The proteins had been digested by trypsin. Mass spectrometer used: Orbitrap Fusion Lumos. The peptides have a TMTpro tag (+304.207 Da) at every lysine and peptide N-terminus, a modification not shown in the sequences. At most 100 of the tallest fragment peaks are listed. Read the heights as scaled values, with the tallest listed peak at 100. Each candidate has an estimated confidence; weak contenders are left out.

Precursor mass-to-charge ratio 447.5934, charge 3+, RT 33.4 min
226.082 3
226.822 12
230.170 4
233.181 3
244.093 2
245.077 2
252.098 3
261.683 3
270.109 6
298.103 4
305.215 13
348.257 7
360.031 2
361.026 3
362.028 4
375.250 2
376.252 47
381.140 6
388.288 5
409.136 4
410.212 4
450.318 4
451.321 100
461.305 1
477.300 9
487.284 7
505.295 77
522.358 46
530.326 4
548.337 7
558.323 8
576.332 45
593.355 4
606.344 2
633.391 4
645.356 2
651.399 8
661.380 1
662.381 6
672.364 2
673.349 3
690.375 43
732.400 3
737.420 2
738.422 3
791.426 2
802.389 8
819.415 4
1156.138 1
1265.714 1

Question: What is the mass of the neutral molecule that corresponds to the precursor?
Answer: In daltons, 1339.758, from (m/z − 1.00728) × 3.

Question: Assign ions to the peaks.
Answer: 451.32 -> y1, 522.36 -> y2, 261.68 -> y2^2+, 651.40 -> y3, 376.25 -> b1, 505.30 -> b2, 576.33 -> b3, 690.38 -> b4, 819.42 -> b5, 633.39 -> y3-18, 487.28 -> b2-18, 558.32 -> b3-18, 672.36 -> b4-18, 673.35 -> b4-17, 802.39 -> b5-17, 348.26 -> a1, 477.30 -> a2, 548.34 -> a3, 662.38 -> a4, 791.43 -> a5, 226.08 -> int(NE-18), 244.09 -> int(NE), 305.22 -> cleaved tag

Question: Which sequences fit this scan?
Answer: {"AEANEAK": 0.95}

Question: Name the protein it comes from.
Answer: Uncharacterized protein (Bd2697, Q6MJS2), residues 54 to 60.

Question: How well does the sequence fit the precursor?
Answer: The calculated m/z comes out at 447.5937, for an error of -0.7 ppm.

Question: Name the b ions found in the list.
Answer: b1, b2, b3, b4 and b5.

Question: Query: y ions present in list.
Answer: y1, y2 and y3.